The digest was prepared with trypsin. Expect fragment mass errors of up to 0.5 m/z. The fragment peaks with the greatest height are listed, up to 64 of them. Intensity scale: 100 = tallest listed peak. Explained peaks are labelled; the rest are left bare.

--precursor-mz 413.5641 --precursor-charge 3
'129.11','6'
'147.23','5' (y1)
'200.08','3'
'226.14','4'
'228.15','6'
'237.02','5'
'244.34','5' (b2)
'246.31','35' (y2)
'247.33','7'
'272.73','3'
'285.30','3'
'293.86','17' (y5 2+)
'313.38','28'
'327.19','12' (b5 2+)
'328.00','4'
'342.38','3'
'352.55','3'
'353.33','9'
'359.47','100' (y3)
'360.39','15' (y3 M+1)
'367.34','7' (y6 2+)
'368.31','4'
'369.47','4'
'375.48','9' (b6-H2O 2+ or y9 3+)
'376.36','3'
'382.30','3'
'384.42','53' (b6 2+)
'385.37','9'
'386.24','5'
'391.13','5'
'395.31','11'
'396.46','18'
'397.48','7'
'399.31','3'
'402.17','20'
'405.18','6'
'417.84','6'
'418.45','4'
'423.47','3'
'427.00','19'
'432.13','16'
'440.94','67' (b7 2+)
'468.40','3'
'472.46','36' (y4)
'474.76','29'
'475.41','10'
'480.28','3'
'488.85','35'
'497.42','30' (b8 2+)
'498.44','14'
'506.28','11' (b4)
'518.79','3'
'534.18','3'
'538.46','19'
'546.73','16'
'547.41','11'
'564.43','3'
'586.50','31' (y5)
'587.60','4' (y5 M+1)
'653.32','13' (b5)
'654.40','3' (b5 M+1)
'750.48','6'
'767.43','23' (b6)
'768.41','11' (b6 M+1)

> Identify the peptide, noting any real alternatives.
DKFDFNIIVK 99%